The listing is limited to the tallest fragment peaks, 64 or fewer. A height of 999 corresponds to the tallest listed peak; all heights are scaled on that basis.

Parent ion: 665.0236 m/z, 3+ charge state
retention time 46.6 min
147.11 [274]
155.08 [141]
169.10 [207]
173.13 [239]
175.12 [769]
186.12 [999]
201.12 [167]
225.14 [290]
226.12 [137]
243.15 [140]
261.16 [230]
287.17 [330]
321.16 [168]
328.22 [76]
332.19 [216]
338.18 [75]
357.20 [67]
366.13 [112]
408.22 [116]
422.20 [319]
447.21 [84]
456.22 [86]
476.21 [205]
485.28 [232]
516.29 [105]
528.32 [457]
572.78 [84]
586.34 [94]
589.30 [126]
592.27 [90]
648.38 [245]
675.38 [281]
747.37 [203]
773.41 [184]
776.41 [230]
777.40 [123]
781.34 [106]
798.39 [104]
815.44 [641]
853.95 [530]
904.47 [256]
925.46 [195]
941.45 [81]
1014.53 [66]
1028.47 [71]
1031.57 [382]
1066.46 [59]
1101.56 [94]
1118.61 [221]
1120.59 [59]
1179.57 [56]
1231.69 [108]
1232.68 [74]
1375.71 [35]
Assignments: 147.11 (y1); 261.16 (y2); 332.19 (y3); 528.32 (y5); 675.38 (y6); 1031.57 (y9); 516.29 (y9++); 1118.61 (y10); 1231.69 (y11); 853.95 (y15++); 904.47 (y16++); 186.12 (b2); 287.17 (b3); 243.15 (y2-H2O); 169.10 (b2-NH3); 173.13 (int LS-CO); 201.12 (int LS); 357.20 (int PMK); 476.21 (int PSYQ); 589.30 (int PSYQL)
Possible identities:
1. GKTPSYQLSPMKFPVANK: 0.99
Calculated mass: 1992.0503 Da
Mass error: -0.7 ppm
Intensity explained: 50%
Cleavages seen: 10 of 17
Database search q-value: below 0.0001
Source protein: Nibrin (Nbn, Q9R207)
Stretches of unproven order: G1-K2, P4-Q7, P10-K12, P14-V15

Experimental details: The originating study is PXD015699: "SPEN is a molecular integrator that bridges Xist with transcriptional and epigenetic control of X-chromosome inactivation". The biological source of the sample is Mus musculus. Experimental condition: material: nuclear extract; extract: GFP-trap immunoprecipitate. Proteins were cut into peptides with trypsin. Setup: Q Exactive HF-X, HCD.